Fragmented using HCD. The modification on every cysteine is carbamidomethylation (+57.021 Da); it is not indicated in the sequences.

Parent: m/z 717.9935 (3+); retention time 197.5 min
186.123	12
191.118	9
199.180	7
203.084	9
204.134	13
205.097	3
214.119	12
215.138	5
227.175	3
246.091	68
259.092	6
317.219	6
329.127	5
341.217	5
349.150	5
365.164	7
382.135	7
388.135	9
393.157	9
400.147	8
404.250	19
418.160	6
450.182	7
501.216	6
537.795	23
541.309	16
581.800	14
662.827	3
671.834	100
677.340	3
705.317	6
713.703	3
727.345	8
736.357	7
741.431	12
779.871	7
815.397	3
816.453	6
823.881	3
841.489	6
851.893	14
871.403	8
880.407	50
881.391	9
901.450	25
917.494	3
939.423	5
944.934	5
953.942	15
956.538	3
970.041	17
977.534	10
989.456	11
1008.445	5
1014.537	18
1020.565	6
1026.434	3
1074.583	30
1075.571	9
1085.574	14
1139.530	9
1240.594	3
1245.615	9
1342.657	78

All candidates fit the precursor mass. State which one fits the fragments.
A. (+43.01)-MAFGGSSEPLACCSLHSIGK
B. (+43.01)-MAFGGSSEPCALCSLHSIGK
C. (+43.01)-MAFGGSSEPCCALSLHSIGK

Option B. In terms of matched b and y ions, the counts are 18 for A, 20 for B and 18 for C.

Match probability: 0.99
Matched peaks: y12 2+ at 671.834, y12 at 1342.657, b2 at 246.091, y17 2+ at 880.407, y8 at 901.450, y4 at 404.250, y9 at 1014.537, y5 at 541.309, y18 2+ at 953.942, y10 at 1085.574, y16 2+ at 851.893, y2 at 204.134, y7 at 741.431, y2-H2O at 186.123, y19 2+ at 989.456, b3 at 393.157, y11 at 1245.615, y17-H2O 2+ at 871.403, y13-H2O 2+ at 727.345, b4 at 450.182, y14 2+ at 779.871, a3 at 365.164, y13 2+ at 736.357, y3 at 317.219, int. PCA at 329.127, int. FGGS at 349.150, y18-H2O 2+ at 944.934, int. FG at 205.097, y12-H2O 2+ at 662.827